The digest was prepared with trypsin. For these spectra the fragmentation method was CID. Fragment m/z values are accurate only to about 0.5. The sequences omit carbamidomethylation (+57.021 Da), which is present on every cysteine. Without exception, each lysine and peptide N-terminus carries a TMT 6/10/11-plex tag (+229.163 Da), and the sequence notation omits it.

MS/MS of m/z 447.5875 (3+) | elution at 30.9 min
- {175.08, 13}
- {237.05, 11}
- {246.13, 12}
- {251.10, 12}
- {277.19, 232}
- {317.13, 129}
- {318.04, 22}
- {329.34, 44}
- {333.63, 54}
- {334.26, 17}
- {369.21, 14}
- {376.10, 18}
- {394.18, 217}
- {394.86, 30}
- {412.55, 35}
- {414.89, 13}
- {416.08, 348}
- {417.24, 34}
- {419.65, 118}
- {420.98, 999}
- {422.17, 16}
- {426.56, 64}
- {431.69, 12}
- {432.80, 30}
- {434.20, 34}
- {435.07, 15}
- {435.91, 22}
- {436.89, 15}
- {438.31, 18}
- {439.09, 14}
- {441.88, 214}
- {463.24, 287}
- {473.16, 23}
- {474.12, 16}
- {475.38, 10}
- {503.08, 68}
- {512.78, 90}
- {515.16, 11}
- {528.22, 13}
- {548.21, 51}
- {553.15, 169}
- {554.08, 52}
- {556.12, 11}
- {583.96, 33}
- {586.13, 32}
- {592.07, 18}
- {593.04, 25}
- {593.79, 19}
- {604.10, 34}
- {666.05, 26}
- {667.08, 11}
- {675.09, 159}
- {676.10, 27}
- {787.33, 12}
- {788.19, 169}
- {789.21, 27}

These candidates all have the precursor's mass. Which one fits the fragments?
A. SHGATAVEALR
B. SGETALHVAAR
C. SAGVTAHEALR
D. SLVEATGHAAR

Option B, SGETALHVAAR.

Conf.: very strong, 99%
Annotation: 416.08: y4+; 463.24: b7++; 277.19: y5++; 788.19: b6+; 553.15: y5+; 675.09: b5+; 317.13: b1+ or y3+; 419.65: y8++; 512.78: y10++ or b8++; 503.08: b3+; 333.63: y6++; 554.08: y5+ isotope; 548.21: b9++; 417.24: y4+ isotope; 604.10: b4+; 586.13: b4-H2O+; 676.10: b5+ isotope; 789.21: b6+ isotope; 666.05: y6+; 667.08: y6+ isotope